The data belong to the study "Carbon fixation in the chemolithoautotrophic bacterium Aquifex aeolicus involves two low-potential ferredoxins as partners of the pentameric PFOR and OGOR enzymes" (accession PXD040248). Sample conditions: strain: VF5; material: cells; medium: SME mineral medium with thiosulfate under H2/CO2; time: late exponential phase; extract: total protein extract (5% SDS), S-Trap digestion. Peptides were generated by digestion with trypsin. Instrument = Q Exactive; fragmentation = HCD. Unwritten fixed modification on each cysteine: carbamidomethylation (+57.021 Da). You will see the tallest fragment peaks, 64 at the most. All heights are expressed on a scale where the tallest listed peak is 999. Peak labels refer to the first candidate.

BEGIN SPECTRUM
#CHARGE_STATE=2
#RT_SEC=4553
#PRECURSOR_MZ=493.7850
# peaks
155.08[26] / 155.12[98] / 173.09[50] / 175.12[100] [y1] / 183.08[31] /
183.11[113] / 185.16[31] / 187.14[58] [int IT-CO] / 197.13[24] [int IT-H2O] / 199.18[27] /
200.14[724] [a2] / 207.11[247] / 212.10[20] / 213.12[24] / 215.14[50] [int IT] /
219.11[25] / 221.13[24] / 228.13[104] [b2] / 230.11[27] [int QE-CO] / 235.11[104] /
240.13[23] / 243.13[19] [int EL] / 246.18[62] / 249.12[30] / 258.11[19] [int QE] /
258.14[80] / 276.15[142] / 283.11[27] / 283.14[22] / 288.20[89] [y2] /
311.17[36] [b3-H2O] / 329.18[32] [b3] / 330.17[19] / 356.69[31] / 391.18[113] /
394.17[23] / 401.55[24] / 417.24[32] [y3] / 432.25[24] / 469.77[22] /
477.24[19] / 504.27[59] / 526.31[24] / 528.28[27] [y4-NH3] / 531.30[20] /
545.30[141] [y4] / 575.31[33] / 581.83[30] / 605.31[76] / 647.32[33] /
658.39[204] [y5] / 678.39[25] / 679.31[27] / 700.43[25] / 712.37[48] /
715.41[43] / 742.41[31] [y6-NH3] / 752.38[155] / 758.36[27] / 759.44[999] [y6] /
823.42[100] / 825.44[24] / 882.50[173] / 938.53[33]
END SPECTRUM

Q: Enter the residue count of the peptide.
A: It contains 8 residues.

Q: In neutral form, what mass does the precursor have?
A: In daltons, 985.555, from (m/z − 1.00728) × 2.

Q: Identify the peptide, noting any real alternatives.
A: NITLQELR
Confidence: firm
Not ruled out: n/a
Probably mixed in: YAFTIDEK, charge 2, m/z 493.75; its peaks: 235.11 b2 | 276.15 y2 | 391.18 y3 | 504.27 y4 | 605.31 y5 | 752.38 y6 | 823.42 y7